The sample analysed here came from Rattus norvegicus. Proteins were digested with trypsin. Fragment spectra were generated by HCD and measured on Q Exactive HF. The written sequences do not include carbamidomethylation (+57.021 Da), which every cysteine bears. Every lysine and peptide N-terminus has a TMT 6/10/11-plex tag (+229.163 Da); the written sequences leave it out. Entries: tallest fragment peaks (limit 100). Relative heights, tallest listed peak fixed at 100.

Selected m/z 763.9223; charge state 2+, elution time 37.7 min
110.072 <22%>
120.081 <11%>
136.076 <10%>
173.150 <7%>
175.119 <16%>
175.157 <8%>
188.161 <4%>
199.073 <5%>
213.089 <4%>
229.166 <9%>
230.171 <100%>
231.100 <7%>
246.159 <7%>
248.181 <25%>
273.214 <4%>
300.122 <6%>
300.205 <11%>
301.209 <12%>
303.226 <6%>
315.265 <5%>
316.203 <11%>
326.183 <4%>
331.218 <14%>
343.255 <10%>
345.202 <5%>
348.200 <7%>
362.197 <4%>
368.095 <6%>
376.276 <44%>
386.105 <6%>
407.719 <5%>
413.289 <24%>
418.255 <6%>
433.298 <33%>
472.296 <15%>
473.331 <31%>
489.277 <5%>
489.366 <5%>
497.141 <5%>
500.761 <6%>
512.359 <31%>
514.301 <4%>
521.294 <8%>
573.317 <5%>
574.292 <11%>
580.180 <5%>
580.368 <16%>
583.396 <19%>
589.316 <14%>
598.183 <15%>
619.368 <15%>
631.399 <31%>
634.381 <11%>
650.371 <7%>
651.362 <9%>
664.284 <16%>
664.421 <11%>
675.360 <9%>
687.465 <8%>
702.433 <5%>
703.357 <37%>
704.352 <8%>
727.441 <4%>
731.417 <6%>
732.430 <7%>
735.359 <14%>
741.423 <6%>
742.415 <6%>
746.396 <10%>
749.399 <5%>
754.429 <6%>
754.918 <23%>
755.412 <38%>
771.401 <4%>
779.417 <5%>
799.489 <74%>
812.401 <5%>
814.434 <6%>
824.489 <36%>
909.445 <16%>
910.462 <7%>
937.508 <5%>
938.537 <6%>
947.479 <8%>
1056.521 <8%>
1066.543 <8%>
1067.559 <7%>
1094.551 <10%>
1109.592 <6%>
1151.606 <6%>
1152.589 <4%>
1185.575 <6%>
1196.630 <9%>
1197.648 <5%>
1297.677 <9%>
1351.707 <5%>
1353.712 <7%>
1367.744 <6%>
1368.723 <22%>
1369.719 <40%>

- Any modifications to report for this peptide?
  No.

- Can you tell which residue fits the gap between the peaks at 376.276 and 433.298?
  A gap of 57.022 fits glycine (G), residue mass 57.021.

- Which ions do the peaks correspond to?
  376.276  y1+ +K
433.298  y2+ +G
580.368  y3+ +F
727.441  y4+ +F
824.489  y5+ +P
938.537  y6+ +N
1109.592  y8+ +GN
1196.630  y9+ +S
331.218  b1+ +T
418.255  b2+ +S
589.316  b4+ +GN
703.357  b5+ +N
947.479  b7+ +PF
1094.551  b8+ +F
303.226  a1+
675.360  a5+
754.918  precursor-H2O++
755.412  precursor-NH3++
120.081  immonium F
230.171  cleaved tag

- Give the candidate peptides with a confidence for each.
  TSGNNPFFGK [0.99]

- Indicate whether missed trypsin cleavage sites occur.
  There are none.

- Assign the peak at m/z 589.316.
  m/z 589.316, ion b4+, the first 4 residues (TSGN), charge 1+.

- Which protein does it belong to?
  DOP1 leucine zipper like protein B (Dop1b, A0ABK0LFK5), residues 837 to 846 (not unique: other genes encoding it, 1).